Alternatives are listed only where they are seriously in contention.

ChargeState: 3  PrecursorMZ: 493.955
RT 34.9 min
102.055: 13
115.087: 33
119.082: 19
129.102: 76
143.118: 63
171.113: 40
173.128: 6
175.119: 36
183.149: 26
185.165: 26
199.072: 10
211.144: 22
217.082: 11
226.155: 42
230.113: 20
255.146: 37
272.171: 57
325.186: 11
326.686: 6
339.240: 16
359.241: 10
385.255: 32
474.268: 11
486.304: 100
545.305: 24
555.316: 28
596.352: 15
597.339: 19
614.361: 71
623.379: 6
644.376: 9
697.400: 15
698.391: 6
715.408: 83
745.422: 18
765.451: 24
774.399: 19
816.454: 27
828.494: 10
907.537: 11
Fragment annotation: 175.119 y1; 272.171 y2; 385.255 y3; 486.304 y4; 614.361 y5; 715.408 y6; 828.494 y7; 226.155 b2; 339.240 b3; 555.316 b5; 326.686 b6(2+); 765.451 b7; 255.146 y2-NH3; 596.352 y5-H2O; 597.339 y5-NH3; 697.400 y6-H2O; 698.391 y6-NH3; 907.537 y8-H2O; 644.376 b12-H2O(2+); 183.149 internal PL-CO; 199.072 internal SE-H2O; 211.144 internal PL; 217.082 internal SE; 230.113 internal TQ; 102.055 immonium E
Candidate: PKISEPLTQTLPR
P(correct): 99%
Modifications: none | Elemental formula: C66H114N18O20 | Calculated mass: 1478.8457 Da | Backbone bonds with an ion: 10 of 12 | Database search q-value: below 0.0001 | Neutral mass: 1478.843 Da | Residues whose order the peaks leave open: P1-K2, S4-E5

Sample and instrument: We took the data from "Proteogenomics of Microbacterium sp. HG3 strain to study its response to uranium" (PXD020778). The sample was taken from Microbacterium sp. Sample details: strain: HG3. The peptides come from proteins digested with trypsin. Spectra from Q Exactive HF.